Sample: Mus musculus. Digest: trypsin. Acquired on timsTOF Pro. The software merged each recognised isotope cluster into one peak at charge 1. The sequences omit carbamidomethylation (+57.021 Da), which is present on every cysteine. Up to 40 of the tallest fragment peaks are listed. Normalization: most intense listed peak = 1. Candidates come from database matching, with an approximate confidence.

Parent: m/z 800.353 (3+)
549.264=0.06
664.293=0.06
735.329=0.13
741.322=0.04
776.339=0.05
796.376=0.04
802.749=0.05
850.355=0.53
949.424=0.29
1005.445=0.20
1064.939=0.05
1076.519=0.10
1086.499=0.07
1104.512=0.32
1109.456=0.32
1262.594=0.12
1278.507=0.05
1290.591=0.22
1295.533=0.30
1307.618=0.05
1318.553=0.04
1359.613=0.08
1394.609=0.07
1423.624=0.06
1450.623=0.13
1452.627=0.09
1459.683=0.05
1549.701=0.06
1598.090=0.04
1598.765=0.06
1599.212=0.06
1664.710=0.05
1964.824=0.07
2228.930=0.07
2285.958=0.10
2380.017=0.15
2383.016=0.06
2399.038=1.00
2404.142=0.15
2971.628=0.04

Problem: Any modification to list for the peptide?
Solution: Yep: oxidation on M5.

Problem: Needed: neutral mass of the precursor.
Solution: That works out to 2398.037 Da: (m/z − 1.00728) × 3.

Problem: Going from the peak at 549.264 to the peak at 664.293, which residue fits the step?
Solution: The two peaks differ by 115.029; this matches aspartate (D), residue mass 115.027.

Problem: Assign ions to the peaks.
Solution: 549.264 [y4] | 664.293 [y5] | 735.329 [y6] | 850.355 [y7] | 949.424 [y8] | 1109.456 [y9] | 1295.533 [y10] | 1394.609 [y11] | 1964.824 [y17] | 2228.930 [y19] | 2285.958 [y20] | 776.339 [b7] | 1005.445 [b10] | 1104.512 [b11] | 1290.591 [b12] | 1450.623 [b13] | 1549.701 [b14] | 1664.710 [b15] | 1278.507 [y10-NH3] | 1086.499 [b11-H2O] | 1076.519 [a11] | 1262.594 [a12] | 2399.038 [precursor]

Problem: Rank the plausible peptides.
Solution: LGTYM(+15.99)GHTGAVWCVDADWDTK, probability 99%

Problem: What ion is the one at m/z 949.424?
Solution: m/z 949.424 = y8; the last 8 residues (VDADWDTK), charge 1+.